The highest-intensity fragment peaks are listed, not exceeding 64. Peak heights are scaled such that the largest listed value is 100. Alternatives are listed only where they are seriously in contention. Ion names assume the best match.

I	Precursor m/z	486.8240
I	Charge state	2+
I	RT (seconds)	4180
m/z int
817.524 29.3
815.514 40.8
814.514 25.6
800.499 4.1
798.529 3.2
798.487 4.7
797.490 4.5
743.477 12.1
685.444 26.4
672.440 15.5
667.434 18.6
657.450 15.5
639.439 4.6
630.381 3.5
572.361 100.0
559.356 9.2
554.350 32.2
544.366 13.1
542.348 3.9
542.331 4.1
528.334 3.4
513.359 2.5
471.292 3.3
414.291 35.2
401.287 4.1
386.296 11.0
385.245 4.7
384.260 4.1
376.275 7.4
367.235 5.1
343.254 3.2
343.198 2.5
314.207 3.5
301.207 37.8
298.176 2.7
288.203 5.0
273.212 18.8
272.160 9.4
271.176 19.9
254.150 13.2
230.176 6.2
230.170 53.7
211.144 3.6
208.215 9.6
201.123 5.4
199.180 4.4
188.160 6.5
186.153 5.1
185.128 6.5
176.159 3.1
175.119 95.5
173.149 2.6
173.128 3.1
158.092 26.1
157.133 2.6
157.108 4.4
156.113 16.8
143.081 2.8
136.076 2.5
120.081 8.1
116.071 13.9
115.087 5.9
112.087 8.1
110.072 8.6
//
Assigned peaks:
y1 175.119
y2 288.203
y3 401.287
y5 559.356
y6 672.440
b1 301.207
b2 414.291
b4 572.361
b5 685.444
b6 798.529
y1-H2O 157.108
y1-NH3 158.092
y2-NH3 271.176
y3-NH3 384.260
y4-NH3 471.292
y5-NH3 542.331
b4-H2O 554.350
b5-H2O 667.434
a1 273.212
a2 386.296
a4 544.366
a5 657.450
internal LA-CO 157.133
internal SI-CO 173.128
internal LA 185.128
internal SI 201.123
internal LAS-H2O 254.150
internal LAS 272.160
internal SIL 314.207
internal LASI 385.245
imm R-NH3 112.087
whole tag 230.170
Ranked matches: {"(+229.16)-ALASILR": "55%", "(+229.16)-AIASLLR": "25%"}

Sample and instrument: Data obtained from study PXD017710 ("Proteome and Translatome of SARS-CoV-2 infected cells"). Organism of origin: Homo sapiens. The sample was digested using trypsin. Spectra were acquired by HCD fragmentation; the instrument was Q Exactive HF.